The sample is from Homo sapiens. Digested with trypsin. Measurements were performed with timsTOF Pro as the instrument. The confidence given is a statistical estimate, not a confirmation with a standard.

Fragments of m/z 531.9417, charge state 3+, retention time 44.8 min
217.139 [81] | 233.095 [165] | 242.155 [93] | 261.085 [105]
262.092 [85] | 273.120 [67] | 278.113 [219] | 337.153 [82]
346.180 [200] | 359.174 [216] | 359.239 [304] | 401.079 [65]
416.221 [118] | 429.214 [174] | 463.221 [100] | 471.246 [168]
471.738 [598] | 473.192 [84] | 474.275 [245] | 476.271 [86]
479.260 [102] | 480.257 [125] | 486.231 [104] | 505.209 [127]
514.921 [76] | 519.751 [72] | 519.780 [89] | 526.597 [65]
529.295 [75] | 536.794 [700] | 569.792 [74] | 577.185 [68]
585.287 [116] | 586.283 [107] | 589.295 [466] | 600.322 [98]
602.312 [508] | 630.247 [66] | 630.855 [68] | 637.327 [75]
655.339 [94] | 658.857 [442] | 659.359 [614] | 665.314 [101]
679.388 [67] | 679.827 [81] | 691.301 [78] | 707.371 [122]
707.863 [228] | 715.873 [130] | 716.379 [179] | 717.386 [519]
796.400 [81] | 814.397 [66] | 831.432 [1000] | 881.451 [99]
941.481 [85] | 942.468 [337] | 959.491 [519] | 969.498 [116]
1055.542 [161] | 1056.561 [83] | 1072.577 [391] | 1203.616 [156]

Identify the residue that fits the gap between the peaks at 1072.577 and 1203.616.
Gap: 131.039 | Match: methionine (M) | Residue mass: 131.040

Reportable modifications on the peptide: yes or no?
No modifications to list.

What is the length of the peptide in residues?
It has 13 residues.

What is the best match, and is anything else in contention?
1. YNLMIQNKDDLAR | confident

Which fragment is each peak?
261.09 → b2-NH3
278.11 → b2
359.17 → NLM internal
359.24 → y3
416.22 → y7²⁺
471.25 → y8-H2O²⁺
471.74 → y8-NH3²⁺
474.28 → y4
480.26 → y8²⁺
486.23 → QNKD internal
505.21 → b4-NH3
536.79 → y9²⁺
589.30 → y5
602.31 → y10²⁺
658.86 → y11²⁺
659.36 → y11²⁺ M+1
707.37 → y12-NH3²⁺
715.87 → y12²⁺
716.38 → y12²⁺ M+1
717.39 → y6
814.40 → y7-NH3
831.43 → y7
941.48 → y8-H2O
942.47 → y8-NH3
959.49 → y8
1055.54 → y9-NH3
1072.58 → y9
1203.62 → y10